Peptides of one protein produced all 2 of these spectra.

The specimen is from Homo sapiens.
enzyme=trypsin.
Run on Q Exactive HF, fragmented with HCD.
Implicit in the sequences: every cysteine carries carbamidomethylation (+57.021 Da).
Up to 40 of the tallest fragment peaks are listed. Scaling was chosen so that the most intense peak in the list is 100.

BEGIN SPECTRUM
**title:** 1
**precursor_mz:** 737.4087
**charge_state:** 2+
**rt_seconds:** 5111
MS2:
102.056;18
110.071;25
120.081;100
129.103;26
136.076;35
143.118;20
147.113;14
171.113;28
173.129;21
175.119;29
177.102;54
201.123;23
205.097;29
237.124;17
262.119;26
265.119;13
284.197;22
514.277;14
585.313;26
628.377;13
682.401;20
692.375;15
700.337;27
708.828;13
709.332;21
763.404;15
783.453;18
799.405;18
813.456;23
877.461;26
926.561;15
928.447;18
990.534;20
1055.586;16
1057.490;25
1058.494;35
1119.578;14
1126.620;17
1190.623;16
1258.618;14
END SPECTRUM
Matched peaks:
mz,ion
175.119,y1
171.113,b2
877.461,y8
813.456,y8-CH4SO
284.197,b3
143.118,a2
990.534,y9
102.056,immonium E
1126.620,y11-CH4SO
1055.586,y10-CH4SO
1190.623,y11
763.404,y7
692.375,y6
1119.578,y10
628.377,y6-CH4SO
What it could be:
  AVLAELNASLLGM(ox)R | 99%

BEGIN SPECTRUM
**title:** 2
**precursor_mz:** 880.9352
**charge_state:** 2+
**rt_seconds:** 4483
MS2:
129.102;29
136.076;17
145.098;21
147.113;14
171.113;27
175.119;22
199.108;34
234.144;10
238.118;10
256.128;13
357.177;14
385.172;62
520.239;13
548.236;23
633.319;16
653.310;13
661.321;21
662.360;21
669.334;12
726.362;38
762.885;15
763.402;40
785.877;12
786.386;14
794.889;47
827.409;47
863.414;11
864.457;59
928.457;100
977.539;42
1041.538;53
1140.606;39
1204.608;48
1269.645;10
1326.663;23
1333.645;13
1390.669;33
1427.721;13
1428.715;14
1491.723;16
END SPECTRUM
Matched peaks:
mz,ion
928.457,y8
385.172,internal PTGE
864.457,y8-CH4SO
1041.538,y9
1204.608,y10
794.889,y14 2+
827.409,y7
977.539,y9-CH4SO
1140.606,y10-CH4SO
726.362,y6
199.108,internal PT
1390.669,y12
171.113,internal PT-CO
548.236,internal PTGEY
1326.663,y12-CH4SO
175.119,y1
662.360,y6-CH4SO
145.098,a2
661.321,internal PTGEYL
136.076,immonium Y
1491.723,y13
762.885,y14-CH4SO 2+
1428.715,y13-CH4SO 13C
256.128,internal PTG
1333.645,y11
1427.721,y13-CH4SO
669.334,y5
785.877,y14-H2O 2+
238.118,internal PTG-H2O
1269.645,y11-CH4SO
What it could be:
  TAPTGEYLTTGSFM(ox)IR | 99%

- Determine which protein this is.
  Ribosome quality control complex subunit NEMF (NEMF, O60524).

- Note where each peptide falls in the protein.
  AVLAELNASLLGMR (12-25), TAPTGEYLTTGSFMIR (623-638).

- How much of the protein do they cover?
  That is 30 of 1076 residues, so 3%.